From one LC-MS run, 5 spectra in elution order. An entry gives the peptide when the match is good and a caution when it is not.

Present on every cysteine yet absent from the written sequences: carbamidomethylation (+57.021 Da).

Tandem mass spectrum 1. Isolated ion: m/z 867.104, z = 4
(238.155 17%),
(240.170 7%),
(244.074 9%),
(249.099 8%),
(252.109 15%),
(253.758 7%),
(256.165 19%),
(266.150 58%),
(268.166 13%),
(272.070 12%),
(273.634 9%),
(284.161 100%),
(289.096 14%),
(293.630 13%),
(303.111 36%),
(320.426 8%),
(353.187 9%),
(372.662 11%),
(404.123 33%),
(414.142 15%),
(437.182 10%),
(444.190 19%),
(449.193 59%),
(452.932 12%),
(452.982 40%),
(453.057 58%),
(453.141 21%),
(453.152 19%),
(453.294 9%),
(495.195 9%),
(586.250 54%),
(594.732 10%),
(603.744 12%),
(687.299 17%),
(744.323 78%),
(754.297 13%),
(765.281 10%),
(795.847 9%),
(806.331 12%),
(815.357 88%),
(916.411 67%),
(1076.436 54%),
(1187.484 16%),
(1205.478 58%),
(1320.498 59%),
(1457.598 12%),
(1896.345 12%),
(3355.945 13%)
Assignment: (+42.01)-IQCAAGYEQSEHNVCQDIDECTAGTHNCR (prob. 90%)
Molecular formula: C136H209N45O54S4
Calculated monoisotopic mass: 3464.3874 Da
Source protein: EGF-containing fibulin-like extracellular matrix protein 1 (EFEMP1, Q12805)
Residues: 157-185
Marked peaks: [(252.109, "int(HN)"), (256.165, "a2"), (266.150, "b2-H2O"), (284.161, "b2"), (289.096, "int(QC)"), (293.630, "y4^2"), (303.111, "int(CAA)"), (372.662, "y6^2"), (404.123, "int(CQD)"), (444.190, "b3"), (449.193, "y3"), (586.250, "y4"), (594.732, "y10-NH3^2"), (687.299, "y5"), (744.323, "y6"), (815.357, "y7"), (916.411, "y8"), (1076.436, "y9"), (1205.478, "y10"), (1320.498, "y11")]

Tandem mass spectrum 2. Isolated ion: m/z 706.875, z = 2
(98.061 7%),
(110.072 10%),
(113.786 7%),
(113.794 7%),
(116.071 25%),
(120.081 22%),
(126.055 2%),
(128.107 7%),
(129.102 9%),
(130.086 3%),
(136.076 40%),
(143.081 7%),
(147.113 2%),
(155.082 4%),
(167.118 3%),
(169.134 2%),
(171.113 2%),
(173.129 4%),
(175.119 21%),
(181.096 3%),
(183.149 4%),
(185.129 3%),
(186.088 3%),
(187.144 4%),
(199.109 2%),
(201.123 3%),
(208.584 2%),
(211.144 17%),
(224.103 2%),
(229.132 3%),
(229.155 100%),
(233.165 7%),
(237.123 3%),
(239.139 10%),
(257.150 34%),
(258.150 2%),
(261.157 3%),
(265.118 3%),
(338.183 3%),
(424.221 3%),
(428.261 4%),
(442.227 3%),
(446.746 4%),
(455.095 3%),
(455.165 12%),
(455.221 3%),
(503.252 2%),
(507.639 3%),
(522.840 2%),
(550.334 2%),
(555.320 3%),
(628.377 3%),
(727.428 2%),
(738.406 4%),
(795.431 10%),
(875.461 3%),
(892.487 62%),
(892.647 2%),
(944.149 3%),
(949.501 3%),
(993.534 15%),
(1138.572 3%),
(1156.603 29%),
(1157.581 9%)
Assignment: (+42.01)-TIYTPGSTVLYR (prob. 99%)
Molecular formula: C65H101N15O20
Calculated monoisotopic mass: 1411.7347 Da
Source protein: Complement C3 (C3, P01024)
Residues: 137-148
Marked peaks: [(116.071, "a1"), (136.076, "immonium Y"), (155.082, "int(PG)"), (171.113, "int(TP-CO)"), (173.129, "int(TV-CO)"), (175.119, "y1"), (181.096, "int(TP-H2O)"), (199.109, "int(TP)"), (201.123, "int(TV)"), (229.155, "a2"), (237.123, "int(YT-CO)"), (239.139, "b2-H2O"), (257.150, "b2"), (265.118, "int(YT)"), (338.183, "y2"), (442.227, "int(PGSTV)"), (446.746, "y8^2"), (503.252, "b4-H2O"), (550.334, "y4"), (738.406, "y6"), (795.431, "y7"), (875.461, "y8-NH3"), (892.487, "y8"), (993.534, "y9"), (1138.572, "y10-H2O"), (1156.603, "y10")]

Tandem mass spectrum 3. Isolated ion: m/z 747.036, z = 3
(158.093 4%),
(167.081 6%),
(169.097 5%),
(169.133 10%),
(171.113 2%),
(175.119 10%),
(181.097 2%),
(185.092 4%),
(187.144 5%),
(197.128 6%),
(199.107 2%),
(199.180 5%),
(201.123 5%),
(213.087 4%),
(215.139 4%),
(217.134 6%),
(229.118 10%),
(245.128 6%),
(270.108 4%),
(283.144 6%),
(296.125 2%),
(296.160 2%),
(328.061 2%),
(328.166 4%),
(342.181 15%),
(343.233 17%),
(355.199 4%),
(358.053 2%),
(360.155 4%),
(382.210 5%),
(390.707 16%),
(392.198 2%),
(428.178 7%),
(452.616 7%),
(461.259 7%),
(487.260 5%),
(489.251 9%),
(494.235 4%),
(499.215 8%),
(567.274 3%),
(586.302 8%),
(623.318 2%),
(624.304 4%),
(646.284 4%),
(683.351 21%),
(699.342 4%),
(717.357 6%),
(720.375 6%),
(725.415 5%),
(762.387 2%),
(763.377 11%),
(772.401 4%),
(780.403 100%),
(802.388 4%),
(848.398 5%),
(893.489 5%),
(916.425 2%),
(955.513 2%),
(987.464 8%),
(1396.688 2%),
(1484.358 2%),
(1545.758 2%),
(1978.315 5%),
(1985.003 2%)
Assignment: IDMPPFFPSENAIPPTFYR (prob. 90%)
Molecular formula: C107H151N23O28S
Calculated monoisotopic mass: 2238.0820 Da
Source protein: Transforming growth factor beta-2 proprotein (TGFB2, P61812)
Residues: 106-124
Marked peaks: [(158.093, "y1-NH3"), (167.081, "int(PS-H2O)"), (171.113, "int(PT-CO)"), (175.119, "y1"), (181.097, "int(PT-H2O)"), (185.092, "int(PS)"), (199.107, "int(PT)"), (201.123, "a2"), (217.134, "int(PF-CO)"), (229.118, "b2"), (245.128, "int(PF)"), (296.160, "int(PPT)"), (342.181, "y5^2"), (360.155, "b3"), (390.707, "y6^2"), (392.198, "int(PFF)"), (428.178, "int(PSEN)"), (489.251, "int(PPFF)"), (499.215, "int(PSENA)"), (586.302, "y4"), (683.351, "y5"), (762.387, "y6-H2O"), (763.377, "y6-NH3"), (780.403, "y6"), (848.398, "b7"), (893.489, "y7")]

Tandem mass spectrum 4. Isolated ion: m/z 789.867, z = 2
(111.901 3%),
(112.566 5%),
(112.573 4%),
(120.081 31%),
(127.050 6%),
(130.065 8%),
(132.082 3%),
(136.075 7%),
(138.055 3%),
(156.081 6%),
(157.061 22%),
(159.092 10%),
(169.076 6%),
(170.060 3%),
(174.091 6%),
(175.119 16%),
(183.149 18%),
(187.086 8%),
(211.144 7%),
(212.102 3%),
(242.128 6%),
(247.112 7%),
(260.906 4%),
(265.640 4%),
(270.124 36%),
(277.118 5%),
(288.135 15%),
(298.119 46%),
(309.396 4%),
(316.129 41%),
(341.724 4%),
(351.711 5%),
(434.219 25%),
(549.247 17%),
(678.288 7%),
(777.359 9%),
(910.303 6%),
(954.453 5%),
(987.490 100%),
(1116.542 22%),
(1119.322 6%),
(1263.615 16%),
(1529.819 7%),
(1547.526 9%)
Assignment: (+42.01)-SWFEPLVEDMQR (prob. 99%)
Molecular formula: C71H103N17O22S
Calculated monoisotopic mass: 1577.7184 Da
Source protein: Apolipoprotein E (APOE, P02649)
Residues: 281-292
Marked peaks: [(120.081, "immonium F"), (159.092, "immonium W"), (175.119, "y1"), (183.149, "int(PL-CO)"), (211.144, "int(PL)"), (277.118, "int(FE)"), (288.135, "a2"), (298.119, "b2-H2O"), (316.129, "b2"), (434.219, "y3"), (549.247, "y4"), (678.288, "y5"), (777.359, "y6"), (987.490, "y8"), (1116.542, "y9"), (1263.615, "y10")]

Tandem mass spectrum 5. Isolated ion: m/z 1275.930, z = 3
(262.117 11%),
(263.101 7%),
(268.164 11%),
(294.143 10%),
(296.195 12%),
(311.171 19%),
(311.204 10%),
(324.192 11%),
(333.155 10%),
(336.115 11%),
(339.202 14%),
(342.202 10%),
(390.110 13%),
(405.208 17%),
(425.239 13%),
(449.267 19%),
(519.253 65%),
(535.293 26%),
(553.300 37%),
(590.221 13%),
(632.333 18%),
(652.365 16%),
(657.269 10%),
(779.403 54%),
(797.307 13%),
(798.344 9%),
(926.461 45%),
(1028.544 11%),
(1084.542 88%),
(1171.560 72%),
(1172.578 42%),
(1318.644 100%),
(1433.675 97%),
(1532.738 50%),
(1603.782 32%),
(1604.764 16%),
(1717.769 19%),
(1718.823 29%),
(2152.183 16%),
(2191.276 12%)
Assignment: ELVQTVNCDPGLAVGYDEFNAVDFSGTFFINTER isolated at M+1 (prob. 75%) or ELVQTVNCDPGLAVGYDEFN(+0.98)AVDFSGTFFINTER (prob. 10%) or other (prob. 15%)
Source protein: Thrombospondin-1 (THBS1, P07996)
Residues: 985-1018
Marked peaks, taking the likeliest candidate: [(262.117, "int(FN)"), (263.101, "int(DF)"), (268.164, "int(PGL)"), (324.192, "b3-H2O"), (333.155, "int(FNA)"), (339.202, "int(PGLA)"), (342.202, "b3"), (390.110, "int(NCD)"), (405.208, "y3"), (519.253, "y4"), (553.300, "b5-H2O"), (632.333, "y5"), (652.365, "b6-H2O"), (779.403, "y6"), (926.461, "y7"), (1084.542, "y9"), (1171.560, "y10"), (1318.644, "y11"), (1433.675, "y12"), (1532.738, "y13"), (1603.782, "y14")]

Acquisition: Sample organism: Homo sapiens. The digest was prepared with trypsin. Ion dissociation was performed by HCD.